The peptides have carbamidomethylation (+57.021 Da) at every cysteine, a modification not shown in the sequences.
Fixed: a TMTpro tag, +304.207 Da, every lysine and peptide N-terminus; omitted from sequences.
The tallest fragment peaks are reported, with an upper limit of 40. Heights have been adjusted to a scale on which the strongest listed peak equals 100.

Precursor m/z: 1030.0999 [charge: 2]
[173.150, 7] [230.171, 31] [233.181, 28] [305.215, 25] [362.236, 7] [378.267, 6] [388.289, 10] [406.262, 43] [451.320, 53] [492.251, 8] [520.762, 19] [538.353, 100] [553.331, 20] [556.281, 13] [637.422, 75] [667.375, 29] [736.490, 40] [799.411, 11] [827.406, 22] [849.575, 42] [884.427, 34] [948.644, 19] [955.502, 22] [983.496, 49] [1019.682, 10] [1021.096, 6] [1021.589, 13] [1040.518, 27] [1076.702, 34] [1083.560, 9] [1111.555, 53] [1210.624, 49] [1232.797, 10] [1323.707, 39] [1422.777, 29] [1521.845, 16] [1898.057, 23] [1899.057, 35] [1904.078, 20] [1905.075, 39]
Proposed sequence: TFNCGVGAVLVVSK
Assignment confidence: very strong
Runners-up: none
Modified residues: only the fixed ones
Elemental formula: C80[13C]14H157N19[15N]4O25S
Precursor error: +2.9 ppm
Share of listed intensity explained: 79%
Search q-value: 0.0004
From protein: Trifunctional purine biosynthetic protein adenosine-3 (GART, P22102)
Position in protein: 730-743
Measured neutral mass: 2058.185 Da
Residues the ladder does not order: none
Assignments:
451.32 y1 +K
538.35 y2 +S
637.42 y3 +V
736.49 y4 +V
849.58 y5 +L
948.64 y6 +V
1019.68 y7 +A
1076.70 y8 +G
1232.80 y10 +GV
406.26 b1 +T
553.33 b2 +F
667.38 b3 +N
827.41 b4 +C
884.43 b5 +G
983.50 b6 +V
1040.52 b7 +G
1111.56 b8 +A
1210.62 b9 +V
1323.71 b10 +L
1422.78 b11 +V
1521.85 b12 +V
378.27 a1
799.41 a4
955.50 a6
1083.56 a8
1021.10 precursor-H2O²⁺
1021.59 precursor-NH3²⁺
305.22 cleaved tag

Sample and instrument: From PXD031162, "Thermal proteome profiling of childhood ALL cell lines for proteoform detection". Taxonomy: Homo sapiens. Thermal proteome profiling of 20 childhood B cell precursor acute lymphoblastic leukemia cell lines was used to detect functional proteoform groups from peptide melting curves and to link proteoform thermal stability to drug sensitivity. Each TMTpro 16-plex set combines eight heating temperatures (41–63 °C) of two cell lines and was deeply fractionated by HiRIEF before LC-MS/MS. The sample: material: cells; health: childhood B cell precursor acute lymphoblastic leukemia; extract: soluble protein after heat treatment; fraction: 56. Digestion: trypsin. Fragment spectra were generated by HCD and measured on Q Exactive HF.